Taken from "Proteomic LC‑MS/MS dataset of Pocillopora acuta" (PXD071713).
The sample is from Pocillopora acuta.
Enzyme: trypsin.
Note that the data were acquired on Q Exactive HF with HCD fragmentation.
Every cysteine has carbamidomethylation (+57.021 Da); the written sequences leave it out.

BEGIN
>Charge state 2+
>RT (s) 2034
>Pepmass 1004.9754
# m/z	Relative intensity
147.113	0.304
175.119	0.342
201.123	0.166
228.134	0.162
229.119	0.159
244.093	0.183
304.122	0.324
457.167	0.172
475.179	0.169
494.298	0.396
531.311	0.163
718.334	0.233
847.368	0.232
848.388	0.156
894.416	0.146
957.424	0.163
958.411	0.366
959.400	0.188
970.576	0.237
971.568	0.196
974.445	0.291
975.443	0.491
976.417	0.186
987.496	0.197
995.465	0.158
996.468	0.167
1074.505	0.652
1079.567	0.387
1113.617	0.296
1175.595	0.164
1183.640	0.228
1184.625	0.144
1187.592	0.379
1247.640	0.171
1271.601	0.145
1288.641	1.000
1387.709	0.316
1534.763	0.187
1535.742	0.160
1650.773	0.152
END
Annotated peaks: 1288.641 is y_12 | 1074.505 is y_10 | 975.443 is y_9 | 1187.592 is y_11 | 958.411 is y_9-NH3 | 1387.709 is y_13 | 147.113 is y_1 | 718.334 is y_7 | 1534.763 is y_14 | 244.093 is int. QD | 457.167 is b_5-H2O | 475.179 is b_5 | 996.468 is parent-NH3²⁺ | 201.123 is y_2-NH3 | 957.424 is y_9-H2O | 228.134 is int. VQ | 1271.601 is y_12-NH3
What it could be: {"SSGQDFVTLVQENGDDVAK": "99%"}
Elemental formula: C84H133N23O34 | Calculated monoisotopic mass: 2007.9385 Da